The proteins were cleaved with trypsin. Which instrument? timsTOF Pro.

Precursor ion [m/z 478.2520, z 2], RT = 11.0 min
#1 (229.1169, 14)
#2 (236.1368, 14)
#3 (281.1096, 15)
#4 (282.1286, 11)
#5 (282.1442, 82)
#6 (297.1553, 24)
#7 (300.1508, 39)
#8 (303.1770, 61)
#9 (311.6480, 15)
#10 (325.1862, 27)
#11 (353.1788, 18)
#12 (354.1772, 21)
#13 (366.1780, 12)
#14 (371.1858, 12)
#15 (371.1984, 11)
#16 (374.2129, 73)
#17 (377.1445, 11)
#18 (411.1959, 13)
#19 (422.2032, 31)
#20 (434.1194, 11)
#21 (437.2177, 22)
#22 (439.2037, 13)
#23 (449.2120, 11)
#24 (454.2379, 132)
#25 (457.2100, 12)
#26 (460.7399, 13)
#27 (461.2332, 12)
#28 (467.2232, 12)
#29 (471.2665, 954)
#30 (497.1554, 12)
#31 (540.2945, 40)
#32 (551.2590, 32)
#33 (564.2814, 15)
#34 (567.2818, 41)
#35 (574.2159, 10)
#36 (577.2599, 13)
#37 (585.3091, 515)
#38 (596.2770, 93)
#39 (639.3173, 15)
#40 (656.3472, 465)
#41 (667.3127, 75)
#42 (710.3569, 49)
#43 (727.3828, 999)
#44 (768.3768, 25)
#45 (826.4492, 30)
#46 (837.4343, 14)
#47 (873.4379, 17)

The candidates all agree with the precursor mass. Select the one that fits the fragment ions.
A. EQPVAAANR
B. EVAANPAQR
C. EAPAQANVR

Option B, EVAANPAQR.

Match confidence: very strong, 99%
Annotation:
mz,ion
303.18,y2
374.21,y3
471.27,y4
236.14,y4²⁺
585.31,y5
656.35,y6
727.38,y7
826.45,y8
229.12,b2
300.15,b3
454.24,y4-NH3
639.32,y6-NH3
710.36,y7-NH3
282.14,b3-H2O
353.18,b4-H2O
467.22,b5-H2O
564.28,b6-H2O
297.16,PAQ internal
354.18,AANP internal
411.20,NPAQ internal